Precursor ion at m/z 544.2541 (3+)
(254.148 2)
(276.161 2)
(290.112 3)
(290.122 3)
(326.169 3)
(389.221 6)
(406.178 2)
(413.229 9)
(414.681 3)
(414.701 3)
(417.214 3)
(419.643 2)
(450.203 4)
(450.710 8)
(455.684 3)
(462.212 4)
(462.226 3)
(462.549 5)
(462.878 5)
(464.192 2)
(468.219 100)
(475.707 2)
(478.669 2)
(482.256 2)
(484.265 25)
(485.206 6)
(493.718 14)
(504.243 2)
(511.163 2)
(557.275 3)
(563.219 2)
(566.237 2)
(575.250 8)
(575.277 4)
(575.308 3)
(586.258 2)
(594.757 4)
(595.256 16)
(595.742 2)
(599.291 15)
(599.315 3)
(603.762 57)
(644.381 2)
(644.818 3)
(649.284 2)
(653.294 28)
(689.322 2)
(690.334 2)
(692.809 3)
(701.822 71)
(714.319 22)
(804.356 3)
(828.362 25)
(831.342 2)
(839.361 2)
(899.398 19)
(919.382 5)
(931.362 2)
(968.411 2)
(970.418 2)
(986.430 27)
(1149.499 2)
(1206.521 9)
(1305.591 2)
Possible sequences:
#1 DIPVGYSANDDAHTR, probability 0.99
Monoisotopic mass: 1629.7383 Da | Precursor mass error: +1.3 ppm | Explained intensity: 82% | Backbone bonds with an ion: 11 of 14
Explained peaks:
m/z 413.229: y3
m/z 484.265: y4
m/z 599.291: y5
m/z 714.319: y6
m/z 828.362: y7
m/z 414.681: y7^2+
m/z 899.398: y8
m/z 450.203: y8^2+
m/z 986.430: y9
m/z 493.718: y9^2+
m/z 1149.499: y10
m/z 575.250: y10^2+
m/z 1206.521: y11
m/z 603.762: y11^2+
m/z 1305.591: y12
m/z 653.294: y12^2+
m/z 701.822: y13^2+
m/z 468.219: y13^3+
m/z 326.169: b3
m/z 482.256: b5
m/z 968.411: y9-H2O
m/z 485.206: y9-NH3^2+
m/z 566.237: y10-H2O^2+
m/z 594.757: y11-H2O^2+
m/z 595.256: y11-NH3^2+
m/z 692.809: y13-H2O^2+
m/z 254.148: internal-PVG
m/z 417.214: internal-PVGY
m/z 504.243: internal-PVGYS

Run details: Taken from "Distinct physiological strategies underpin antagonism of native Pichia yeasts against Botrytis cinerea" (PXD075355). The study's record names Pichia kudriavzevii and Pichia kluyveri. The protease used was trypsin. Acquired on timsTOF Pro.